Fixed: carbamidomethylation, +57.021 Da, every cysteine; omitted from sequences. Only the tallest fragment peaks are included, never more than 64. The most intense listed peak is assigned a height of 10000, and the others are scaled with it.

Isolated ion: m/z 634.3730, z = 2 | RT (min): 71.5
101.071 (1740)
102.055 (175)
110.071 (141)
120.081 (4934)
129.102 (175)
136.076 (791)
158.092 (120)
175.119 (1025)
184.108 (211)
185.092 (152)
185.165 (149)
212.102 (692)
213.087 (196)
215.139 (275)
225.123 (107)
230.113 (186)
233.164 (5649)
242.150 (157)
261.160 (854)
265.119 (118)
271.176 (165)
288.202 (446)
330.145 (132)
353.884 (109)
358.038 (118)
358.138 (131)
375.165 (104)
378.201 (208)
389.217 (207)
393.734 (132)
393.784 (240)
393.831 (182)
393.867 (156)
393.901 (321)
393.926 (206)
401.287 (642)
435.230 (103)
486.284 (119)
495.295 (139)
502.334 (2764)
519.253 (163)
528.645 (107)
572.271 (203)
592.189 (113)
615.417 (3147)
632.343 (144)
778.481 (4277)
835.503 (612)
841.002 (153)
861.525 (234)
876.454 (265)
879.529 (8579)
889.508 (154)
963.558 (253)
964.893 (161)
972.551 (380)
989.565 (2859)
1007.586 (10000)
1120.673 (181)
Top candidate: FIQTYLTLLR
Posterior probability: 0.99
Could also be: none
Mods: none; Monoisotopic mass: 1266.7336 Da; Error: -1.7 ppm; Bonds covered: 9 of 9; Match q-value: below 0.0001; From protein: Antigen Sm21.7 (SM21.7, P32070); Neutral mass: 1266.731 Da; Order taken from the database: none
Peak assignments:
101.07 → imm(Q)
120.08 → imm(F)
136.08 → imm(Y)
158.09 → y(1)-NH3
175.12 → y(1)
212.10 → int QT-H2O
215.14 → int LT
230.11 → int QT
233.16 → a(2)
242.15 → int IQ
261.16 → b(2)
265.12 → int TY
271.18 → y(2)-NH3
288.20 → y(2)
378.20 → int TYL
389.22 → b(3)
401.29 → y(3)
495.30 → y(8)-H2O++
502.33 → y(4)
615.42 → y(5)
778.48 → y(6)
861.53 → y(7)-H2O
879.53 → y(7)
1007.59 → y(8)
1120.67 → y(9)

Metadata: Sampled organism(s): Schistosoma mansoni. Experimental condition: material: esophageal fragment of adult worm; time: adult, 45 days after mouse infection. Digestion of the proteins employed trypsin. The mass spectrometer was Q Exactive HF.